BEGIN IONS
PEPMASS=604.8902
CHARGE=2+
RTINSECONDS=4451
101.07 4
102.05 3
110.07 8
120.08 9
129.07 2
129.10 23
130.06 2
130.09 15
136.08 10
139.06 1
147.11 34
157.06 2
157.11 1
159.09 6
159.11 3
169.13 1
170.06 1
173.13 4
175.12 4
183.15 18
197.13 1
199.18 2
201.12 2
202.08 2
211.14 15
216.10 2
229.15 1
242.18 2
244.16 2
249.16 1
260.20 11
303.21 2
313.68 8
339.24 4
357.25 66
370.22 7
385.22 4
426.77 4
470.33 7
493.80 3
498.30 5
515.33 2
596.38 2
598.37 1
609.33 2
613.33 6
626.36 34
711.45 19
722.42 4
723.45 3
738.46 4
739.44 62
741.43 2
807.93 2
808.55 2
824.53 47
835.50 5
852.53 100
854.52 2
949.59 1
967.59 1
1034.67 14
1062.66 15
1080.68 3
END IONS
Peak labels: 147.11 -> y1 | 260.20 -> y2 | 357.25 -> y3 | 470.33 -> y4 | 385.22 -> b3 | 498.30 -> b4 | 626.36 -> b5 | 313.68 -> b5++ | 739.44 -> b6 | 370.22 -> b6++ | 852.53 -> b7 | 426.77 -> b7++ | 1062.66 -> b9 | 129.10 -> y1-H2O | 130.09 -> y1-NH3 | 242.18 -> y2-H2O | 339.24 -> y3-H2O | 609.33 -> b5-NH3 | 722.42 -> b6-NH3 | 835.50 -> b7-NH3 | 598.37 -> a5 | 711.45 -> a6 | 824.53 -> a7 | 1034.67 -> a9 | 596.38 -> prec-NH3++ | 183.15 -> int. LP-CO | 211.14 -> int. LP | 101.07 -> imm. Q | 102.05 -> imm. E
Possible peptides:
1. RVEIQILPLK (prob. 99%)
Formula: C56H101N15O14
Intensity explained: 84%
Backbone bonds with an ion: 7 of 9
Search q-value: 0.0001
Taxon: Vibrio cholerae
Neutral mass: 1207.766 Da
Order taken from the database: R1-E3

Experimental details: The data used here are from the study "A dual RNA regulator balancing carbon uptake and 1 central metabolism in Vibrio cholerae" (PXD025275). The sample is from Vibrio cholerae O1 biovar El Tor str. N16961. The sample: material: cell lysate immunoprecipitate; genotype: wild type with SPA-tagged vcdP over-expression plasmid; treatment: anti-FLAG pull-down; medium: LB; time: mid-log phase. Digestion protease: trypsin. Spectra were recorded on Q Exactive Plus using HCD fragmentation.